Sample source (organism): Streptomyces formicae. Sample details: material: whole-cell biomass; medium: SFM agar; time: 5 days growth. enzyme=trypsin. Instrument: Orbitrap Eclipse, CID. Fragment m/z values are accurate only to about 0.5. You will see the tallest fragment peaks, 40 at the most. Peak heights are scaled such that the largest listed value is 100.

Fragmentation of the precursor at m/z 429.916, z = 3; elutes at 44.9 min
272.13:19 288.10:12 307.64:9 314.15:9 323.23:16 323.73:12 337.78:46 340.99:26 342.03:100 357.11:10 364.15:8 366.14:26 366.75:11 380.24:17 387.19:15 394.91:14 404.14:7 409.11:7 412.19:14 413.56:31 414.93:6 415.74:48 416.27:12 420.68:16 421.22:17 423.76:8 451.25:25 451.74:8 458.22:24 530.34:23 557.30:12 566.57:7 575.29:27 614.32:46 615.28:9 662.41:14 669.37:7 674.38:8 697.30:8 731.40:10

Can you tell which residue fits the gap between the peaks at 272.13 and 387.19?
It works out to 115.06, which fits aspartate (D) (residue mass 115.03).

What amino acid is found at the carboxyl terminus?
It is arginine (R).

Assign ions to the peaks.
272.13	y2
307.64	y6 2+
337.78	b4 2+
357.11	y7 2+ or b5-H2O 2+
366.14	b5 2+
387.19	y3
415.74	b6 2+
451.25	b7 2+
458.22	y4
575.29	b3
614.32	y6
615.28	y6 M+1
674.38	b4
731.40	b5

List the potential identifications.
(tmtpro)-AQAVGVADPR
Estimated confidence: very high

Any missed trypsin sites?
It has none.